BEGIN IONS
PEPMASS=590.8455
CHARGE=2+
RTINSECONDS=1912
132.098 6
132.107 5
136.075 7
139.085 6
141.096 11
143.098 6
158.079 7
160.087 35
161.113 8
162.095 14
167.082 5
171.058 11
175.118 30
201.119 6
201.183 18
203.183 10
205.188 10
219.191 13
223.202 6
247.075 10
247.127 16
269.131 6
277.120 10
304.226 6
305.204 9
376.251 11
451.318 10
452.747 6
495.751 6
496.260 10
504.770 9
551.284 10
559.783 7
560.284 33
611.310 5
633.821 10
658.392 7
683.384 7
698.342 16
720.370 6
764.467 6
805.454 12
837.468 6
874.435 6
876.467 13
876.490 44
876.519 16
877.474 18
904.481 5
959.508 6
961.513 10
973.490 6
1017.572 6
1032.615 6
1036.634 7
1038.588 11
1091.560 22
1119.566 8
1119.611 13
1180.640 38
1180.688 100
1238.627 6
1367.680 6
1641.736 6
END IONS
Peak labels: 175.12 y1, 658.39 y5, 805.45 y6, 376.25 b1, 764.47 b4
Sequence: [iTRAQ8plex]-AFLQLER
Chance of being right: 90%
Modifications: an iTRAQ 8-plex tag on the N-terminus
Chemical formula: C47[13C]7H89N14[15N]O14
Theoretical neutral mass: 1179.6919 Da
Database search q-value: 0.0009
Measured neutral mass: 1179.676 Da
Residues the ladder does not order: L3-Q4, L5-E6

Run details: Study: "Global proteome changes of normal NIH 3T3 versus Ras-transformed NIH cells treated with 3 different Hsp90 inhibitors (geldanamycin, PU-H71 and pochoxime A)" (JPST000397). The sample material stems from Mus musculus. Sample details: material: cultured fibroblast cells; time: 24 h treatment; medium: DMEM with 10% fetal bovine serum; mixed in run: normal NIH-3T3 and Ras-transformed NIH-3T3 cells treated with vehicle (DMSO), geldanamycin, PU-H71 or pochoxime A. Protease for the digest: trypsin. MS used: TripleTOF 5600.